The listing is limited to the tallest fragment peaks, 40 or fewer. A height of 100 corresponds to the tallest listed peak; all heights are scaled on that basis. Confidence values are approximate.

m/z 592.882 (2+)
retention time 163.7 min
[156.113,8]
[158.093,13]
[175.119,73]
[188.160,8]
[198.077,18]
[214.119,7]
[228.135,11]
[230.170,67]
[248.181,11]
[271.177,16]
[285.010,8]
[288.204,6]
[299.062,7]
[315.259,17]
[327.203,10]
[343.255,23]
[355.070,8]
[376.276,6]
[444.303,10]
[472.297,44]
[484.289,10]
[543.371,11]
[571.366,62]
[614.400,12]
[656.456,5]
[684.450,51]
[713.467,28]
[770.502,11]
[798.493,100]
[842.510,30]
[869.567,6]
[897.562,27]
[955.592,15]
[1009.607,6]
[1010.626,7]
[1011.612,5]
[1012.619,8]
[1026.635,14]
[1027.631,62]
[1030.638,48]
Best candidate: (tmt)-LEVLNVLR (confident, 99%)
Modifications: a TMT 6/10/11-plex tag on the N-terminus
Molecular formula: C51[13C]4H98N13[15N]O14
Matched intensity: 73%
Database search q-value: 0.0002
From protein: Leucine-rich repeat-containing protein 25 (LRRC25, Q8N386)
Residues: 87-94
Observed mass: 1183.749 Da
Residues the ladder does not order: none
Peak annotations:
ion	m/z
y1-NH3	158.09
y1	175.12
internal-NV	214.12
internal-LN	228.14
intact tag	230.17
y2-NH3	271.18
y2	288.20
a1	315.26
internal-VLN	327.20
b1	343.26
a2	444.30
b2	472.30
y4-NH3	484.29
a3	543.37
b3	571.37
y5	614.40
a4	656.46
b4	684.45
y6	713.47
a5	770.50
b5	798.49
y7	842.51
a6	869.57
b6	897.56

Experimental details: The sample was obtained from Homo sapiens. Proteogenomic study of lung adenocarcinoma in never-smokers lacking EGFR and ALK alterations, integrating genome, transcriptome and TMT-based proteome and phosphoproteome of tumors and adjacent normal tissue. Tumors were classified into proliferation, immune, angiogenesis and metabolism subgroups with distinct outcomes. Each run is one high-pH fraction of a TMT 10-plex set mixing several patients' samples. Experimental condition: material: lung tissue; clinical group: never-smoker lung adenocarcinoma without EGFR or ALK alteration; extract: tryptic peptides, high-pH reversed-phase fraction, global proteome; fraction: 24. Peptides were produced with trypsin as the protease. Instrument and fragmentation method: Q Exactive, HCD.